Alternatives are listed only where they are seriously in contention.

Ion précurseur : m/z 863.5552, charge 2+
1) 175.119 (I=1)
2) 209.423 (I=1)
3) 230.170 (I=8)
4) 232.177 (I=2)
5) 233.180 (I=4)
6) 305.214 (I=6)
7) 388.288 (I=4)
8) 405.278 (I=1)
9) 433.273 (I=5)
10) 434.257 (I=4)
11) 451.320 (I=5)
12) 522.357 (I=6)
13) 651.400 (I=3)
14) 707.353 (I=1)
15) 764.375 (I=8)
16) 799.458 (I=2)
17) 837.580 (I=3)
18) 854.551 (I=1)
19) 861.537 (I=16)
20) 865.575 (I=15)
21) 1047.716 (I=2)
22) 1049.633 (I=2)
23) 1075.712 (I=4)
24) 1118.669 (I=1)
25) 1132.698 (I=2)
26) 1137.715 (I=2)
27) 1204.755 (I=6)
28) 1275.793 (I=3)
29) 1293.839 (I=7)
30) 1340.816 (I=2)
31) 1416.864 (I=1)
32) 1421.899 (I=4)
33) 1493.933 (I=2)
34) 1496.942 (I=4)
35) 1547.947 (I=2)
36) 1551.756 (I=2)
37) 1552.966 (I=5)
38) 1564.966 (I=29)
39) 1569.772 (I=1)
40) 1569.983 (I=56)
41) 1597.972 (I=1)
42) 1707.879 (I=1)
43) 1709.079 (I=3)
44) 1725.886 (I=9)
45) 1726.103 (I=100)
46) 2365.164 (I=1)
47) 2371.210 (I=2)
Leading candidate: [TMTpro]-QK[TMTpro]PIEAK[TMTpro]
ID confidence: 0.70
Next best: something unlisted (0.30)
Fragment annotation:
- 451.320: y_1
- 522.357: y_2
- 651.400: y_3
- 861.537: y_5
- 1293.839: y_6
- 433.273: b_1
- 865.575: b_2
- 1075.712: b_4
- 1204.755: b_5
- 1275.793: b_6
- 405.278: a_1
- 837.580: a_2
- 1047.716: a_4
- 854.551: prec-H2O(2+)
- 1726.103: prec
- 305.214: intact tag

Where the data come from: The sample comes from Python bivittatus. Conditions of this sample: material: heart ventricle tissue; mixed: pooled feeding timepoints (TMT multiplex). The proteins underwent trypsin digestion. Instrument = Q Exactive HF-X. Processing: isotope clusters collapsed and converted to charge 1; other peaks left as measured.